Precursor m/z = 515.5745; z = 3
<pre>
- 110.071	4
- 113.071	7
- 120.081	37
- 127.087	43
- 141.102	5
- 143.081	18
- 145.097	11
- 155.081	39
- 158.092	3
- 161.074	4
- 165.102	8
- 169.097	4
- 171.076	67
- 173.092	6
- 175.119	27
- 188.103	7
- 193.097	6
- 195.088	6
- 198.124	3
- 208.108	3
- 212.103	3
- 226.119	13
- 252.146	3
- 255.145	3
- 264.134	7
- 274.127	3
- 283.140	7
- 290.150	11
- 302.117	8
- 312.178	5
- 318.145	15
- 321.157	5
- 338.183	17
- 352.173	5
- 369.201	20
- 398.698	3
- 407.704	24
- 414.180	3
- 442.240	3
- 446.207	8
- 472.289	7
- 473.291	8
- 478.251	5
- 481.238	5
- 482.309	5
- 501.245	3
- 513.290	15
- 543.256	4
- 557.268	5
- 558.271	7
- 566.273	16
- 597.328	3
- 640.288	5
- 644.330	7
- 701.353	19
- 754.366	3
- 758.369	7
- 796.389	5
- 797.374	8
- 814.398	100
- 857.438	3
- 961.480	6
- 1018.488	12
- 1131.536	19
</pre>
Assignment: GPAGMP[+15.9949]GFP[+15.9949]GM[+15.9949]KGHR - high
Monoisotopic mass: 1543.7024 Da; Precursor error: -0.5 ppm; Intensity explained: 75%; Bond coverage: 12 of 14; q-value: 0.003; Protein match: Collagen alpha-1(III) chain (Col3a1, P08121); Protein positions: 251-265
Assigned peaks:
175.119 y_1
312.178 y_2
369.201 y_3
644.330 y_5
701.353 y_6
814.398 y_7
407.704 y_7 2+
481.238 y_8 2+
1018.488 y_9
1131.536 y_10
566.273 y_10 2+
155.081 b_2
226.119 b_3
283.140 b_4
414.180 b_5
158.092 y_1-NH3
352.173 y_3-NH3
797.374 y_7-NH3
208.108 b_3-H2O
127.087 a_2
198.124 a_3
255.145 a_4
141.102 PA-CO internal
143.081 P[+15.9949]G-CO internal
169.097 PA internal
171.076 P[+15.9949]G internal
195.088 GH internal
302.117 GMP[+15.9949] internal
318.145 P[+15.9949]GF internal
446.207 P[+15.9949]GM[+15.9949]K internal
640.288 P[+15.9949]GM[+15.9949]KGH internal
110.071 imm(H)
120.081 imm(F)

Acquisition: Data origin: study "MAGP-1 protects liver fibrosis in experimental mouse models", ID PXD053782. The sample analysed here came from Mus musculus. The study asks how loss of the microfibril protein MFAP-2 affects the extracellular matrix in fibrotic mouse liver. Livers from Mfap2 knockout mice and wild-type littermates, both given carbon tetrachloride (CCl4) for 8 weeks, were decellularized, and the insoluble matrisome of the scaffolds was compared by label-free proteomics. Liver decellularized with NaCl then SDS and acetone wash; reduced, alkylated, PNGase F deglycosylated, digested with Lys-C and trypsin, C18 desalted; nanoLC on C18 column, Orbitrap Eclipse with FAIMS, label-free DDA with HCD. Sample conditions: material: liver extracellular matrix scaffold; genotype: wild type (Mfap2+/+ littermate); treatment: carbon tetrachloride (CCl4) injection; time: 8 weeks of CCl4; extract: decellularized insoluble matrix, in-solution digest. Proteolysis was carried out with trypsin. The fragmentation method was HCD.